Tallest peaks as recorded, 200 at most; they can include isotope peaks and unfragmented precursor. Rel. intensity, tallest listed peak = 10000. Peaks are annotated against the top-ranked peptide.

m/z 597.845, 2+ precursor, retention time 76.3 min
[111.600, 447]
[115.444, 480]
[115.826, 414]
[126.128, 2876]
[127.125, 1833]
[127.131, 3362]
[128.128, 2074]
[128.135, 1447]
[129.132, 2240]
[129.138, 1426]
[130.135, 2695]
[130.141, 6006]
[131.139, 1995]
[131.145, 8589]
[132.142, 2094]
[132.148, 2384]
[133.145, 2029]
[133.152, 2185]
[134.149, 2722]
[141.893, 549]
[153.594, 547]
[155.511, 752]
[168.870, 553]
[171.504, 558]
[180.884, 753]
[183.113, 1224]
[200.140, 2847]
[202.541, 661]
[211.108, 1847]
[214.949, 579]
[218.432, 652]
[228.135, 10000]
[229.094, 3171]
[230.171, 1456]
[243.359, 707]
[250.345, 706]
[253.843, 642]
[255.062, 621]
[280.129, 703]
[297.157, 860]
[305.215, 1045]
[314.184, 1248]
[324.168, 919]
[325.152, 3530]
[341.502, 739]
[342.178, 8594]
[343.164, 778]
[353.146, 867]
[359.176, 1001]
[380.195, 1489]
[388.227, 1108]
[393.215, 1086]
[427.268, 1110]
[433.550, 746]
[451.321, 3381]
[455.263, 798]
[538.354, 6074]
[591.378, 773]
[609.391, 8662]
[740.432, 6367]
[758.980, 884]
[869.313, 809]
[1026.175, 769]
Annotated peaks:
451.32 y1 +K(tmtpro)
538.35 y2 +S
609.39 y3 +A
740.43 y4 +M
228.14 b2 +LN
342.18 b3 +N
455.26 b4 +L
591.38 y3-H2O
211.11 b2-NH3
324.17 b3-H2O
325.15 b3-NH3
200.14 a2
314.18 a3
427.27 a4
229.09 NN internal
359.18 NLM internal
305.22 cleaved tag
126.13 reporter
127.13 reporter
127.13 reporter
128.13 reporter
128.14 reporter
129.13 reporter
129.14 reporter
130.14 reporter
130.14 reporter
131.14 reporter
131.15 reporter
132.14 reporter
132.15 reporter
133.15 reporter
133.15 reporter
134.15 reporter
First choice: LNNLMASK(tmtpro), high
Elemental formula: C45[13C]7H92N12[15N]2O15S
Share of listed intensity explained: 82%
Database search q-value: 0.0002
Precursor neutral mass: 1193.675 Da
Order taken from the database: L1-N2

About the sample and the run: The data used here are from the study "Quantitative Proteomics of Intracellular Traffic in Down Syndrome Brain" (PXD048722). The sample was obtained from Mus musculus. Protein cleavage by trypsin. Measurements were performed with Orbitrap Fusion as the instrument.